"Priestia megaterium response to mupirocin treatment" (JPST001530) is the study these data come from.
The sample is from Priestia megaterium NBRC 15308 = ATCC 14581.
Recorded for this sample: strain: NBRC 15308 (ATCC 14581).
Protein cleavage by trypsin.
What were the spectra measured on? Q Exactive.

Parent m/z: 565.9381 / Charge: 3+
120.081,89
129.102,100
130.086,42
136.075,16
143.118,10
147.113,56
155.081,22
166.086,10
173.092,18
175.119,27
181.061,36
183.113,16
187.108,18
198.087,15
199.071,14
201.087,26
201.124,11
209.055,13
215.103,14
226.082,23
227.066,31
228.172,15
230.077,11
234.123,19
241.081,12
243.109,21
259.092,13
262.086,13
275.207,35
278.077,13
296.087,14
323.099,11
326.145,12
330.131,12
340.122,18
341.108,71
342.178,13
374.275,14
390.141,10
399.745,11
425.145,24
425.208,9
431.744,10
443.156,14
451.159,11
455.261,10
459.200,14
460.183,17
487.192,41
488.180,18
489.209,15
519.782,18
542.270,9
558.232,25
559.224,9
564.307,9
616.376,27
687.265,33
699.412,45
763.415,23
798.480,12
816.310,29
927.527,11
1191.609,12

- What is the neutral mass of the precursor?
  Result 1694.792 Da; calc: (m/z − 1.00728) × 3.

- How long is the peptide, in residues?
  Length: 14 residues.

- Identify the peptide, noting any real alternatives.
  QDNFAEEVM(+15.99)NQVKK, probability 0.99

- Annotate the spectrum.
  120.081 -> Imm-F, 129.102 -> y1-H2O, 130.086 -> y1-NH3, 147.113 -> y1, 173.092 -> int. AE-CO, 201.087 -> int. AE, 226.082 -> b2-H2O, 227.066 -> b2-NH3, 228.172 -> int. VK, 230.077 -> int. DN, 241.081 -> int. EE-H2O, 243.109 -> int. NQ, 259.092 -> int. EE, 262.086 -> int. M(+15.99)N, 275.207 -> y2, 330.131 -> int. AEE, 340.122 -> b3-H2O, 341.108 -> b3-NH3, 342.178 -> int. NQV, 374.275 -> y3, 390.141 -> int. M(+15.99)NQ, 399.745 -> y7-CH4SO^2, 431.744 -> y7^2, 487.192 -> b4-H2O, 488.180 -> b4-NH3, 489.209 -> int. VM(+15.99)NQ, 558.232 -> b5-H2O, 616.376 -> y5, 687.265 -> b6-H2O, 699.412 -> y6-CH4SO, 763.415 -> y6, 798.480 -> y7-CH4SO, 816.310 -> b7-H2O, 927.527 -> y8-CH4SO, 1191.609 -> y10

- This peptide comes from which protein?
  Elongation factor Ts (tsf, A0A0B6AK42), residues 280 to 293.

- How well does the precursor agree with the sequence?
  Computed m/z 565.9384, giving -0.5 ppm error.

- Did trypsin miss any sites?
  1: after K13.